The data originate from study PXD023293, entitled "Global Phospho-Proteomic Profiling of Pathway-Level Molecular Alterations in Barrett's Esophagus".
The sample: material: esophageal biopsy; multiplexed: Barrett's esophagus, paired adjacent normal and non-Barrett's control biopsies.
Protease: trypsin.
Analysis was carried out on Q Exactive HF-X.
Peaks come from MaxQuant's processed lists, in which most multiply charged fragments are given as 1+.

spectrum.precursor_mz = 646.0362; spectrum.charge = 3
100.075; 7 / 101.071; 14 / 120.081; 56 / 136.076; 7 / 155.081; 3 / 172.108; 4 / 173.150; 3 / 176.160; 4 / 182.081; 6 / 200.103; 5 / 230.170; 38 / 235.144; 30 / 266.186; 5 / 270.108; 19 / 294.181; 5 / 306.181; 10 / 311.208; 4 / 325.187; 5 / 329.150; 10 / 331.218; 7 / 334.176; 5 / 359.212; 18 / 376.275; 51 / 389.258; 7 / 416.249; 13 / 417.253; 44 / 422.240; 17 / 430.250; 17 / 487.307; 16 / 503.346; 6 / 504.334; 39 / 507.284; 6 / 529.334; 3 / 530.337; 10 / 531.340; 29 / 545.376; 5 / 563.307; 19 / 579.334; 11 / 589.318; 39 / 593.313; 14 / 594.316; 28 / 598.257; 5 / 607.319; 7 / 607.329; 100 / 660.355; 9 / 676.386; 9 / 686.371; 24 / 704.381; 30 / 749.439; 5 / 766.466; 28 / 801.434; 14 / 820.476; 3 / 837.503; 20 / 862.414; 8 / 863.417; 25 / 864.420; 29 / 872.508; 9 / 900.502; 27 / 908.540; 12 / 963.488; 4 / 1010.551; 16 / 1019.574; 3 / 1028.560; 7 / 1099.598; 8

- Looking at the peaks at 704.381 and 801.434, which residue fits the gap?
  The interval measures 97.053 and matches proline (P), residue mass 97.053.

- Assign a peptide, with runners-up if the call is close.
  * [+229.1629]-EFTPPVQAAYQK[+229.1629]V | firm, 99%

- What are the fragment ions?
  {"y4": 766.466, "y5": 837.503, "y6": 908.540, "b1": 359.212, "b3": 607.329, "b4": 704.381, "b5": 801.434, "b6": 900.502, "b7": 1028.560, "b8": 1099.598, "y1-H2O": 100.075, "y4-NH3": 749.439, "y5-NH3": 820.476, "y7-NH3": 1019.574, "b3-H2O": 589.318, "b4-H2O": 686.371, "b7-H2O": 1010.551, "a1": 331.218, "a3": 579.334, "a4": 676.386, "a6": 872.508, "internal-QA-CO": 172.108, "internal-QA": 200.103, "internal-PPV": 294.181, "internal-PVQ": 325.187, "internal-PPVQ": 422.240, "imm(Q)": 101.071, "imm(F)": 120.081, "imm(Y)": 136.076, "intact tag": 230.170}

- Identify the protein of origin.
  Hemoglobin subunit beta (HBB, P68871), residues 122 to 134.

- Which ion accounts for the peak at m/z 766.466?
  For m/z 766.466, the assignment is y4: the last 4 residues (YQKV), charge 1+.